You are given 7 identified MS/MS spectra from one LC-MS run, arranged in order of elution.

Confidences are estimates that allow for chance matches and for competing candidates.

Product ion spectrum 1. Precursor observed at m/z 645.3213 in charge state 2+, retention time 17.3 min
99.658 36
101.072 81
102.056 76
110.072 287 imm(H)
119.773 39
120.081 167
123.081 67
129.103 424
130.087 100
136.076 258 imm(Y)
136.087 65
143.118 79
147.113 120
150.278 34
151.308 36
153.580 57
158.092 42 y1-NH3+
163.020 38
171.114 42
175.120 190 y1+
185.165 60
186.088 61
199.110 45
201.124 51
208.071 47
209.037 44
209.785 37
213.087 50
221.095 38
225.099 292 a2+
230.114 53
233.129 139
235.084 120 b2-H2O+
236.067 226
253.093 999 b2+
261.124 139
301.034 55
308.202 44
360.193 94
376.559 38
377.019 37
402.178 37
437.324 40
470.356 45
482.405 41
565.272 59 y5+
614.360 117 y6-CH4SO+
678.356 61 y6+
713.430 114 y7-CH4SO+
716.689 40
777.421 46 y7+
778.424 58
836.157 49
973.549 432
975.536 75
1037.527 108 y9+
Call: DHPYVLSVM[Oxidation]GR - 0.99
Modifications: oxidation on M9; Precursor mass error: +3.6 ppm; Share of listed intensity explained: 43%

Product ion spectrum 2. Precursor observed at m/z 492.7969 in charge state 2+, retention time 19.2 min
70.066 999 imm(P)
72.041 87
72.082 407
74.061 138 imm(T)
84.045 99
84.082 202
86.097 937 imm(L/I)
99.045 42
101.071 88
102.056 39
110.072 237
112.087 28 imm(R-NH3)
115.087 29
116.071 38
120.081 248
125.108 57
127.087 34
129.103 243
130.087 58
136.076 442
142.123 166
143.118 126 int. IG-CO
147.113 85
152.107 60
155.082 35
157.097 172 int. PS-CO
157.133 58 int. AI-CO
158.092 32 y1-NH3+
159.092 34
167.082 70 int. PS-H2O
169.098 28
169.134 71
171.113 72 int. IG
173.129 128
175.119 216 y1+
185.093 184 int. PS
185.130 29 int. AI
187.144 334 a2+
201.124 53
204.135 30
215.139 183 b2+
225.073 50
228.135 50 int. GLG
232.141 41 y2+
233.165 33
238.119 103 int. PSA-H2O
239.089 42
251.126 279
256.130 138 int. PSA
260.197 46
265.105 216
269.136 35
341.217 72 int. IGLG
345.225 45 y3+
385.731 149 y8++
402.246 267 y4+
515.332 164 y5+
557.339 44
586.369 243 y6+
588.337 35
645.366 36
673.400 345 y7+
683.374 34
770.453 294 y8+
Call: LTPSAIGLGR - 0.99
Modifications: none; Precursor mass error: +2.9 ppm; Share of listed intensity explained: 59%

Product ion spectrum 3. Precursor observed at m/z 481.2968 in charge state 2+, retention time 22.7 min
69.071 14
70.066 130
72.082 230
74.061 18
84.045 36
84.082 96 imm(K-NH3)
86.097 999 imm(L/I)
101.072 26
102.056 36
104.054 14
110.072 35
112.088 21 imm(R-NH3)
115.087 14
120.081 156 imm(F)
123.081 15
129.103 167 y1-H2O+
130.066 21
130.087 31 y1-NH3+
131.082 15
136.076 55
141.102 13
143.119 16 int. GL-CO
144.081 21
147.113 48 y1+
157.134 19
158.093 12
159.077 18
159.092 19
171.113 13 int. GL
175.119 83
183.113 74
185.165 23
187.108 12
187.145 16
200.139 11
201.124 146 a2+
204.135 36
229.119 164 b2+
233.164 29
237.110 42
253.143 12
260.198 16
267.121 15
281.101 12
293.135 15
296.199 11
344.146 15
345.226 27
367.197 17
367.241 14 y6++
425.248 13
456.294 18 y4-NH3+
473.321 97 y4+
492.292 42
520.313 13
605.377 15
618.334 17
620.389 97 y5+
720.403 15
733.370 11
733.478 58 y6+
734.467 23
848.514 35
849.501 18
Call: LDLFGLRK - 0.99
Modifications: none; Precursor mass error: +3.5 ppm; Share of listed intensity explained: 60%

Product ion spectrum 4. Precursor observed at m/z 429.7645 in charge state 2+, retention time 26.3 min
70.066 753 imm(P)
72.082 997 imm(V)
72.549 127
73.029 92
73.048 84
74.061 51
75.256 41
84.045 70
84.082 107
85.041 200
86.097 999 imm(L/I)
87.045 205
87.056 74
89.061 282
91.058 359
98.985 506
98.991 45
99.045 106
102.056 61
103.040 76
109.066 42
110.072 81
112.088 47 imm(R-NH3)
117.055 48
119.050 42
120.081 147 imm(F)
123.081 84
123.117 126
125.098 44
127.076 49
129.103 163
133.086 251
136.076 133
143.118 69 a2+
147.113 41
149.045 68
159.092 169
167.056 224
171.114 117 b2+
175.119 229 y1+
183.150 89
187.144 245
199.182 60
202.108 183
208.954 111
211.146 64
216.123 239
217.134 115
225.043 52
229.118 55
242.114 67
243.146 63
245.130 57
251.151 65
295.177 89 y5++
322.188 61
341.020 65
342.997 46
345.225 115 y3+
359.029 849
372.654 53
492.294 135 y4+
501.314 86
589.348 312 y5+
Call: LGVPFLGR - 0.98
Modifications: none; Precursor mass error: +2.5 ppm; Share of listed intensity explained: 38%

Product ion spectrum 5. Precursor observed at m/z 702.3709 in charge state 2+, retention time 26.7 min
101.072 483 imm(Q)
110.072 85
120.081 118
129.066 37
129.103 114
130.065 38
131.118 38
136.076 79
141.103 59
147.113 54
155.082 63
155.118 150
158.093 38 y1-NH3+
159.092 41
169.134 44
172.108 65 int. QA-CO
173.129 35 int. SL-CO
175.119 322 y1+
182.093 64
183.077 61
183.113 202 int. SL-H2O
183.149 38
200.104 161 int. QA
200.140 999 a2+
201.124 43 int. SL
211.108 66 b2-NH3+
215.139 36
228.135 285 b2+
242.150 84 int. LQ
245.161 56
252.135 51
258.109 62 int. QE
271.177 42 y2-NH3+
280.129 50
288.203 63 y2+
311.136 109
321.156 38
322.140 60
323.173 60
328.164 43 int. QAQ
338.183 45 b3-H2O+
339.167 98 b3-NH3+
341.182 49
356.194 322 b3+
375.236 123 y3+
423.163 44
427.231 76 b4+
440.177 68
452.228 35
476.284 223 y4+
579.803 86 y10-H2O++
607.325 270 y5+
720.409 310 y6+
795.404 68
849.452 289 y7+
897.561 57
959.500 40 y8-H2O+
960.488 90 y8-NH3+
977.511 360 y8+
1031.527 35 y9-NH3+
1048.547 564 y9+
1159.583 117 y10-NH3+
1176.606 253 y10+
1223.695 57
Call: NLQAQELMTSLR - 0.99
Modifications: none; Precursor mass error: +2.4 ppm; Share of listed intensity explained: 77%

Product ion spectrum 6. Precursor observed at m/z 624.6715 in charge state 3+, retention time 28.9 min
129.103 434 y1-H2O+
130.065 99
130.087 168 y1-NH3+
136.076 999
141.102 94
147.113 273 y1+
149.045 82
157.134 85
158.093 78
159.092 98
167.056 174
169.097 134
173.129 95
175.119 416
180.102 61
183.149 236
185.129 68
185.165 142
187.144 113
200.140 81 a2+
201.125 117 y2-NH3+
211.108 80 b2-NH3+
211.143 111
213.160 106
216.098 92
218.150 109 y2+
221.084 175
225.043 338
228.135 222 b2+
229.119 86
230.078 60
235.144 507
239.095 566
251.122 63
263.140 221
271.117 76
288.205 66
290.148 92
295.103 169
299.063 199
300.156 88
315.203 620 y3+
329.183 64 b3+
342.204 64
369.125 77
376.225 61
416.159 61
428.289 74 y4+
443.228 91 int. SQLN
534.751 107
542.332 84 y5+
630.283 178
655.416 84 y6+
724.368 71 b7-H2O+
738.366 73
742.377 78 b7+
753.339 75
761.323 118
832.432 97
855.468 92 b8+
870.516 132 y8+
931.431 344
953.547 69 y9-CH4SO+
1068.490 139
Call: VQTLDNALM[Oxidation]SQLNIPAK - 0.99
Modifications: oxidation on M9; Precursor mass error: +5.6 ppm; Share of listed intensity explained: 28%

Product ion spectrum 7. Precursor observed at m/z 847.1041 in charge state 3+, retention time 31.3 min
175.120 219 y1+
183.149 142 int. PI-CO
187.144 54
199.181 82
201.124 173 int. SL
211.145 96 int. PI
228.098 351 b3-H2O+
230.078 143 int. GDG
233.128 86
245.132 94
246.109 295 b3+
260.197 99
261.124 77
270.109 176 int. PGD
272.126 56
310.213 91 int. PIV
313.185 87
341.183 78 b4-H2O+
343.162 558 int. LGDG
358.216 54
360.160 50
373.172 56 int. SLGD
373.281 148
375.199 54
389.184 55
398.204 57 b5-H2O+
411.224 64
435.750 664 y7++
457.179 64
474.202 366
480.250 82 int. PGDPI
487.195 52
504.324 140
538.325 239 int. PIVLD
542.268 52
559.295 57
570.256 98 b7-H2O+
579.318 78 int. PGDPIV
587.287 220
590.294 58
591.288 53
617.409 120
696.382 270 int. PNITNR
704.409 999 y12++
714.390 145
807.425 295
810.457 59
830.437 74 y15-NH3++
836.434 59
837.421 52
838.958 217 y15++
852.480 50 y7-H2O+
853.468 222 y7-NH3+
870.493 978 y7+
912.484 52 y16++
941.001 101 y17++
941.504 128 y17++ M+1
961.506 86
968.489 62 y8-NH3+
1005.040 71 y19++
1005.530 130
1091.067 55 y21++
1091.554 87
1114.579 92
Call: SASLGDGAGFPGDPIVLDPNITNRR - 0.90
Modifications: none; Precursor mass error: +3.1 ppm; Share of listed intensity explained: 68%

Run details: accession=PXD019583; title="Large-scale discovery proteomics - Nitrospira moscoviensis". Sample origin: Nitrospira moscoviensis. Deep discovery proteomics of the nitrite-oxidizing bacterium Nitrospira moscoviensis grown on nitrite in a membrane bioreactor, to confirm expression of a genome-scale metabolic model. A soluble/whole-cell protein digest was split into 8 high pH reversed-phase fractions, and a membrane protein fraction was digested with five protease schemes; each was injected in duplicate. Recorded for this sample: strain: M-1; genome: NZ_CP011801.1; material: cells; medium: NOB mineral salts medium with nitrite; setting: membrane bioreactor, steady state; extract: membrane protein fraction (DDM solubilised). Protein cleavage by trypsin. Which instrument? Q Exactive.